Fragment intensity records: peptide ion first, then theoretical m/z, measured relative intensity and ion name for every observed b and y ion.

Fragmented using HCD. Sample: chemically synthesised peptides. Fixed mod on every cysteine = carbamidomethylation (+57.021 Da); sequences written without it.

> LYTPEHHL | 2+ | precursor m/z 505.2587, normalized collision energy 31
m/z 132.102 intensity 0.05 id y1
m/z 269.161 intensity 0.44 id y2
m/z 277.155 intensity 0.76 id b2
m/z 316.661 intensity 0.34 id y5^2
m/z 367.185 intensity 0.15 id y6^2
m/z 378.202 intensity 0.14 id b3
m/z 406.220 intensity 0.50 id y3
m/z 439.711 intensity 0.17 id b7^2
m/z 535.262 intensity 0.18 id y4
m/z 632.315 intensity 1.00 id y5
m/z 733.363 intensity 0.77 id y6
m/z 878.416 intensity 0.13 id b7
m/z 896.426 intensity 0.23 id y7

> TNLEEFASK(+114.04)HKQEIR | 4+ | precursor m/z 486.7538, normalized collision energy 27
m/z 175.119 intensity 0.10 id y1
m/z 216.098 intensity 0.57 id b2
m/z 288.203 intensity 0.19 id y2
m/z 329.182 intensity 0.07 id b3
m/z 337.203 intensity 0.09 id y5^2
m/z 404.227 intensity 0.11 id y9^3
m/z 405.733 intensity 0.13 id y6^2
m/z 417.246 intensity 0.04 id y3
m/z 453.249 intensity 0.18 id y10^3
m/z 458.225 intensity 0.08 id b4
m/z 496.264 intensity 0.34 id y11^3
m/z 526.802 intensity 0.13 id y7^2
m/z 539.278 intensity 0.27 id y12^3
m/z 545.304 intensity 0.15 id y4
m/z 570.318 intensity 0.71 id y8^2
m/z 576.972 intensity 0.72 id y13^3
m/z 605.836 intensity 0.88 id y9^2
m/z 614.987 intensity 0.23 id y14^3
m/z 679.370 intensity 0.70 id y10^2
m/z 743.892 intensity 1.00 id y11^2
m/z 808.413 intensity 0.61 id y12^2
m/z 810.458 intensity 0.06 id y6

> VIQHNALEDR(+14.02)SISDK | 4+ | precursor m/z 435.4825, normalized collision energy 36
m/z 147.113 intensity 1.00 id y1
m/z 213.160 intensity 0.10 id b2
m/z 262.140 intensity 0.33 id y2
m/z 349.172 intensity 0.34 id y3
m/z 360.206 intensity 0.09 id y6^2
m/z 417.719 intensity 0.40 id y7^2
m/z 466.904 intensity 0.45 id y12^3
m/z 482.241 intensity 0.35 id y8^2
m/z 538.783 intensity 0.37 id y9^2
m/z 549.288 intensity 0.12 id y5
m/z 574.301 intensity 0.33 id y10^2
m/z 631.323 intensity 0.66 id y11^2
m/z 699.852 intensity 0.33 id y12^2
m/z 719.405 intensity 0.13 id y6
m/z 834.432 intensity 0.14 id y7
m/z 963.474 intensity 0.18 id y8
m/z 1076.558 intensity 0.18 id y9
m/z 1147.595 intensity 0.17 id y10

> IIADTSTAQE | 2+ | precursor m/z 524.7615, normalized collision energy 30
m/z 148.060 intensity 1.00 id y1
m/z 227.175 intensity 0.48 id b2
m/z 276.119 intensity 0.34 id y2
m/z 298.213 intensity 0.09 id b3
m/z 347.156 intensity 0.08 id y3
m/z 413.239 intensity 0.07 id b4
m/z 448.204 intensity 0.07 id y4
m/z 514.287 intensity 0.15 id b5
m/z 535.236 intensity 0.04 id y5
m/z 601.319 intensity 0.05 id b6
m/z 702.367 intensity 0.11 id b7
m/z 751.310 intensity 0.03 id y7
m/z 773.404 intensity 0.10 id b8
m/z 822.348 intensity 0.04 id y8

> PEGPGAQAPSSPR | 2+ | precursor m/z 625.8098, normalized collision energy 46
m/z 175.119 intensity 0.87 id y1
m/z 227.103 intensity 0.66 id b2
m/z 272.172 intensity 0.46 id y2
m/z 284.124 intensity 0.36 id b3
m/z 359.204 intensity 0.18 id y3
m/z 543.289 intensity 1.00 id y5
m/z 614.326 intensity 0.76 id y6
m/z 742.384 intensity 0.51 id y7
m/z 813.421 intensity 0.24 id y8
m/z 870.443 intensity 0.46 id y9
m/z 1024.517 intensity 0.30 id y11

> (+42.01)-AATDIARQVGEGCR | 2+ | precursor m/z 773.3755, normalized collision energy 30
m/z 175.119 intensity 0.15 id y1
m/z 185.092 intensity 0.11 id b2
m/z 286.140 intensity 0.05 id b3
m/z 335.150 intensity 0.02 id y2
m/z 392.171 intensity 0.31 id y3
m/z 401.167 intensity 0.13 id b4
m/z 481.235 intensity 0.02 id y8^2
m/z 514.251 intensity 0.08 id b5
m/z 516.754 intensity 0.03 id y9^2
m/z 521.214 intensity 0.02 id y4
m/z 573.296 intensity 1.00 id y10^2
m/z 578.235 intensity 0.15 id y5
m/z 585.288 intensity 0.04 id b6
m/z 630.809 intensity 0.05 id y11^2
m/z 677.304 intensity 0.08 id y6
m/z 681.333 intensity 0.02 id y12^2
m/z 716.852 intensity 0.02 id y13^2
m/z 741.389 intensity 0.09 id b7
m/z 805.362 intensity 0.13 id y7
m/z 869.448 intensity 0.04 id b8
m/z 968.516 intensity 0.08 id b9
m/z 1025.537 intensity 0.04 id b10
m/z 1154.580 intensity 0.18 id b11
m/z 1211.601 intensity 0.03 id b12
m/z 1371.632 intensity 0.04 id b13

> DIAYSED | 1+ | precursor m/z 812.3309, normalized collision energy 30
m/z 229.118 intensity 0.29 id b2
m/z 263.087 intensity 0.11 id y2
m/z 300.155 intensity 1.00 id b3
m/z 350.119 intensity 0.18 id y3
m/z 463.219 intensity 0.25 id b4
m/z 513.183 intensity 0.24 id y4
m/z 550.251 intensity 0.13 id b5
m/z 584.220 intensity 0.10 id y5
m/z 679.293 intensity 0.05 id b6

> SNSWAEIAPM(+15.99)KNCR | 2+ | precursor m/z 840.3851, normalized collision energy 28
m/z 202.082 intensity 0.13 id b2
m/z 289.114 intensity 0.20 id b3
m/z 449.193 intensity 0.07 id y3
m/z 546.231 intensity 0.13 id b5
m/z 603.292 intensity 0.13 id y10^2
m/z 675.273 intensity 0.20 id b6
m/z 696.332 intensity 0.20 id y11^2
m/z 739.848 intensity 0.20 id y12^2
m/z 788.357 intensity 0.07 id b7
m/z 821.376 intensity 1.00 id y6
m/z 859.394 intensity 0.07 id b8
m/z 892.413 intensity 0.87 id y7
m/z 1005.497 intensity 0.40 id y8
m/z 1134.539 intensity 0.40 id y9
m/z 1205.577 intensity 0.33 id y10

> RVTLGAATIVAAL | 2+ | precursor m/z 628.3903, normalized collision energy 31
m/z 132.102 intensity 0.20 id y1
m/z 203.139 intensity 0.31 id y2
m/z 274.176 intensity 0.08 id y3
m/z 335.206 intensity 0.01 id b7^2
m/z 373.245 intensity 0.04 id y4
m/z 385.730 intensity 0.36 id b8^2
m/z 442.272 intensity 0.64 id b9^2
m/z 491.806 intensity 0.91 id b10^2
m/z 527.330 intensity 0.19 id b5
m/z 598.367 intensity 0.05 id b6
m/z 669.404 intensity 0.13 id b7
m/z 770.452 intensity 0.55 id b8
m/z 883.536 intensity 1.00 id b9
m/z 982.604 intensity 0.35 id b10
m/z 1053.641 intensity 0.27 id b11
m/z 1124.679 intensity 0.08 id b12

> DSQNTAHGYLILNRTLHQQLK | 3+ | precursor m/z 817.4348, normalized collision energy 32
m/z 147.113 intensity 0.42 id y1
m/z 203.066 intensity 0.27 id b2
m/z 260.197 intensity 0.44 id y2
m/z 331.125 intensity 0.18 id b3
m/z 388.255 intensity 0.36 id y3
m/z 445.168 intensity 0.18 id b4
m/z 516.314 intensity 0.30 id y4
m/z 546.215 intensity 0.27 id b5
m/z 617.253 intensity 0.11 id b6
m/z 653.373 intensity 0.27 id y5
m/z 738.954 intensity 0.09 id y12^2
m/z 754.311 intensity 0.14 id b7
m/z 766.457 intensity 0.06 id y6
m/z 792.400 intensity 0.11 id b14^2
m/z 820.486 intensity 0.18 id y13^2
m/z 842.924 intensity 0.06 id b15^2
m/z 848.996 intensity 0.94 id y14^2
m/z 867.505 intensity 0.15 id y7
m/z 899.466 intensity 0.17 id b16^2
m/z 917.526 intensity 1.00 id y15^2
m/z 953.044 intensity 0.61 id y16^2
m/z 967.995 intensity 0.39 id b17^2
m/z 1003.568 intensity 0.52 id y17^2
m/z 1032.025 intensity 0.24 id b18^2
m/z 1060.590 intensity 0.41 id y18^2
m/z 1096.054 intensity 0.18 id b19^2
m/z 1124.619 intensity 0.06 id y19^2
m/z 1137.649 intensity 0.12 id y9
m/z 1152.596 intensity 0.08 id b20^2
m/z 1200.564 intensity 0.08 id b11
m/z 1250.733 intensity 0.23 id y10
m/z 1363.817 intensity 0.12 id y11
m/z 1476.901 intensity 0.08 id y12

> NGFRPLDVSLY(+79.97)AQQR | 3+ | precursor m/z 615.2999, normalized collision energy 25
m/z 172.072 intensity 0.02 id b2
m/z 175.119 intensity 0.10 id y1
m/z 303.178 intensity 0.10 id y2
m/z 400.706 intensity 0.09 id b7^2
m/z 429.697 intensity 0.45 id y6^2
m/z 431.236 intensity 0.11 id y3
m/z 450.240 intensity 0.10 id b8^2
m/z 473.213 intensity 0.48 id y7^2
m/z 475.241 intensity 0.04 id b4
m/z 493.756 intensity 0.15 id b9^2
m/z 502.273 intensity 0.42 id y4
m/z 671.813 intensity 0.10 id b11^2
m/z 745.303 intensity 1.00 id y5
m/z 763.380 intensity 0.08 id y12^2
m/z 800.405 intensity 0.43 id b7
m/z 836.914 intensity 0.12 id y13^2
m/z 858.387 intensity 0.35 id y6
m/z 865.425 intensity 0.12 id y14^2
m/z 899.473 intensity 0.40 id b8
m/z 945.419 intensity 0.33 id y7
m/z 986.505 intensity 0.32 id b9
m/z 1099.589 intensity 0.09 id b10